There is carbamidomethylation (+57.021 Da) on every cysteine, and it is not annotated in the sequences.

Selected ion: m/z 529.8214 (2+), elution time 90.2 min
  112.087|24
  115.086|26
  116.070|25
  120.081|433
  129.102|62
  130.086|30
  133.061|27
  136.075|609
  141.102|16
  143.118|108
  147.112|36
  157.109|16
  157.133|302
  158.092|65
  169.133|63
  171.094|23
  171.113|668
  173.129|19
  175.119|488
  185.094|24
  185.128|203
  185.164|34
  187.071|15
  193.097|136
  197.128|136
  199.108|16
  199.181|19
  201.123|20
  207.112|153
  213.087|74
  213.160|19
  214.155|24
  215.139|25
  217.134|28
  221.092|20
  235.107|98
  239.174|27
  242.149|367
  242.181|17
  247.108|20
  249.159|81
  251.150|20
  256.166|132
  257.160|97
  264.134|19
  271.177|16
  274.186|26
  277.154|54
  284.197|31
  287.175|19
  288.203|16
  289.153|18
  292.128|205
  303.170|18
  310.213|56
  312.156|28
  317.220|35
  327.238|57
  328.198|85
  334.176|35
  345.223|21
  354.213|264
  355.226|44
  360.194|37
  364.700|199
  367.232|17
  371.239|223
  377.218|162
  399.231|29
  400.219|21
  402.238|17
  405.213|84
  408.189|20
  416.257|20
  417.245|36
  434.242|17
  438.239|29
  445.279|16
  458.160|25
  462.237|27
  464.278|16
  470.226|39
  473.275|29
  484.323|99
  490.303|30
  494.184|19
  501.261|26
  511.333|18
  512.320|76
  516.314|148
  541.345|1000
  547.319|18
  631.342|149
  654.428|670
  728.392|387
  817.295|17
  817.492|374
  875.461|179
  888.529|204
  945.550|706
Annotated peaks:
175.119 → y1
274.186 → y2
371.239 → y3
484.323 → y4
541.345 → y5
271.177 → y5^2
654.428 → y6
817.492 → y7
888.529 → y8
945.550 → y9
473.275 → y9^2
171.113 → b2
242.149 → b3
405.213 → b4
157.109 → y1-H2O
158.092 → y1-NH3
257.160 → y2-NH3
354.213 → y3-NH3
143.118 → a2
214.155 → a3
377.218 → a4
169.133 → PV-CO internal
197.128 → PV internal
207.112 → AY-CO internal
235.107 → AY internal
249.159 → YL-CO internal
277.154 → YL internal
284.197 → LGL internal
292.128 → GAY internal
310.213 → LPV internal
334.176 → YLG internal
367.232 → GLPV internal
112.087 → R-NH3 immonium
136.075 → Y immonium
Sequence: IGAYLGLPVR (confidence 0.99)
Elemental formula: C50H83N13O12; Monoisotopic mass: 1057.6284 Da; From protein: Hydrolase, alpha/beta fold family (Rmet_1157, Q1LP83); Location: 145-154; Species: Cupriavidus metallidurans; Precursor neutral mass: 1057.628 Da; Residues the ladder does not order: none
Likely interfering peptide: AIFPDVIER, 2+, precursor 530.30. Ions: b2 185.128, y3 417.245, y4 516.314, y5 631.342, y6 728.392, y7 875.461

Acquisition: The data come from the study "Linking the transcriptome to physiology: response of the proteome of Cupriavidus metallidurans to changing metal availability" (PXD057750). The sample derives from Cupriavidus metallidurans CH34. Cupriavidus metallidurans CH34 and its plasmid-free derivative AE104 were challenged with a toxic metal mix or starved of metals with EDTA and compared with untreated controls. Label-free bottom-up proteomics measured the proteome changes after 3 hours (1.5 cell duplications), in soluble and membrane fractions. Sample details: medium: Tris-buffered mineral salt medium with sodium gluconate. The protease used was trypsin. Instrument = Orbitrap Exploris 480; fragmentation = HCD.